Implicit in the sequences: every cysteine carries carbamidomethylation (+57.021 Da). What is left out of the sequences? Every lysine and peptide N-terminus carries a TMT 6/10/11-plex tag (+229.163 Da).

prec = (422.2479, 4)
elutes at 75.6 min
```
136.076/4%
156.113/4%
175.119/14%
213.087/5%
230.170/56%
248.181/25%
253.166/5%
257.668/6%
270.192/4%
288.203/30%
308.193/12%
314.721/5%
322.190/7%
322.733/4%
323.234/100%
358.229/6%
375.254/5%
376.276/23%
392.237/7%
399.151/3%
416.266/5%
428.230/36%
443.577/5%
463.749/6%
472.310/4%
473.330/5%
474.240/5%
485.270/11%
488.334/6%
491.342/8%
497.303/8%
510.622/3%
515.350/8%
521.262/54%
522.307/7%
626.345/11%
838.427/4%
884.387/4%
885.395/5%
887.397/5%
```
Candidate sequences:
- QREPDADIRK	0.99
Mods: only the fixed ones; Calculated monoisotopic mass: 1684.9626 Da; Mass error: -0.1 ppm; Matched intensity: 68%; Bond coverage: 7 of 9; Organism: Homo sapiens; Observed mass: 1684.962 Da; Order not fixed by the main ion series: P4-D5, I8-R9
Annotated peaks: 213.09 is int PD; 230.17 is tag ion; 257.67 is b2 2+; 270.19 is int IR; 314.72 is y3-NH3 2+; 322.19 is b3 2+; 323.23 is y3 2+; 358.23 is b1; 376.28 is y1; 399.15 is int PDAD; 416.27 is y5 2+; 428.23 is b5 2+; 463.75 is b6 2+; 497.30 is b2-NH3; 515.35 is y2-NH3; 521.26 is b7 2+; 522.31 is y7 2+; 626.35 is b3-NH3; 838.43 is b5-NH3

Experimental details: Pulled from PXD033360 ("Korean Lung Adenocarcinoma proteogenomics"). organism=Homo sapiens. Conditions of this sample: material: lung tissue; clinical group: never-smoker lung adenocarcinoma without EGFR or ALK alteration; extract: tryptic peptides, high-pH reversed-phase fraction, global proteome; fraction: 2. Proteolysis: trypsin. Acquisition details: instrument Q Exactive, fragmentation HCD.